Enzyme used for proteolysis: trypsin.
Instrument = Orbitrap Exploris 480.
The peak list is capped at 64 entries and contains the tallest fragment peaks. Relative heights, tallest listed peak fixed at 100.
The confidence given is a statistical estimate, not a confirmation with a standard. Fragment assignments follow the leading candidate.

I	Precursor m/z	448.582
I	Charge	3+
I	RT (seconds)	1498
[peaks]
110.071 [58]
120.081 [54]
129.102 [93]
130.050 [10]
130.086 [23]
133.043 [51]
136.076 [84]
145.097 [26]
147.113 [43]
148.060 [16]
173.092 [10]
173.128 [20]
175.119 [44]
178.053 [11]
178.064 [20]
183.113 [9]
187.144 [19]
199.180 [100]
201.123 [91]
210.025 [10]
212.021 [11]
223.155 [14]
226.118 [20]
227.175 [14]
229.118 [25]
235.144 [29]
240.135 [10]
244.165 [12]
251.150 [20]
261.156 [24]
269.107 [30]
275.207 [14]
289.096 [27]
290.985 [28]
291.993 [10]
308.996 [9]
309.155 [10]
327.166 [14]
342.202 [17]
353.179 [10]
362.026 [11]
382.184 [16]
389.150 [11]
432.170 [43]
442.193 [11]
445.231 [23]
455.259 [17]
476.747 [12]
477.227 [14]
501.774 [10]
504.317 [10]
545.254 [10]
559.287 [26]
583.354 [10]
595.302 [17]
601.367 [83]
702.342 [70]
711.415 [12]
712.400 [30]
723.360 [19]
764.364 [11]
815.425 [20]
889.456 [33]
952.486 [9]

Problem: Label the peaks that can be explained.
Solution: a2+ = 199.180, y1-H2O+ = 129.102, y5+ = 601.367, immonium C(cam) = 133.043, y1+ = 147.113, y7+ = 889.456, y6-NH3+ = 712.400, y9++ = 559.287, y7++ = 445.231, y1-NH3+ = 130.086, b3+ = 342.202, internal PTQK = 455.259, internal QPT = 327.166, b2+ = 227.175, y2+ = 275.207, y6-H2O+ = 711.415, internal DLC[+57.0215] = 389.150, y5-H2O+ = 583.354, y8++ = 501.774, y4+ = 504.317, internal QPT-H2O = 309.155

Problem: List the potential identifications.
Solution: LIDLC[+57.0215]QPTQKK
Estimated probability: 0.99
Could also be: none close

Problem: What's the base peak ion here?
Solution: m/z 199.180 is a2+: the first 2 residues (LI), charge 1+, minus CO.

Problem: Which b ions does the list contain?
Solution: b2 and b3.